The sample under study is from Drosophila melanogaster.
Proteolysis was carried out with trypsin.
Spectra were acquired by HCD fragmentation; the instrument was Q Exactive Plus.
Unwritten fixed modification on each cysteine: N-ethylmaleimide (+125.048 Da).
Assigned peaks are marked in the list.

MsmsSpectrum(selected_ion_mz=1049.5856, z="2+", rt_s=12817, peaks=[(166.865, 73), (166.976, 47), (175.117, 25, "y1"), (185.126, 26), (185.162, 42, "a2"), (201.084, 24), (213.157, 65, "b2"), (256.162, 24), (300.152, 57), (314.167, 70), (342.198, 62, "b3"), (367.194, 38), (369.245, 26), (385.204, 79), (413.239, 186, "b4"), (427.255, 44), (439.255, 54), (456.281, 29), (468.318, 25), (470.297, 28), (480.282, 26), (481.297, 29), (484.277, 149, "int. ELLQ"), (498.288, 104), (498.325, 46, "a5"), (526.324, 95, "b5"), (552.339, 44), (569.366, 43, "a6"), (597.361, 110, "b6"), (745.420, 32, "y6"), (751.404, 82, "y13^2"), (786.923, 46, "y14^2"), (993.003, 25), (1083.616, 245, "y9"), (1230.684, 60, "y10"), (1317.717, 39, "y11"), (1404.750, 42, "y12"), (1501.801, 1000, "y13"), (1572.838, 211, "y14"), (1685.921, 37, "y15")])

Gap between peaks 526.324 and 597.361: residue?
Between the peaks lies a gap of 71.037, matching alanine (A), for which the residue mass is 71.037.

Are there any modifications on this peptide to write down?
No, nothing to report.

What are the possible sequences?
  LVEALAPSSFPQLSELLQR, 99%

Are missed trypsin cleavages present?
None.

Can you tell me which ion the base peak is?
That peak, m/z 1501.801, is y13: the last 13 residues (PSSFPQLSELLQR), charge 1+.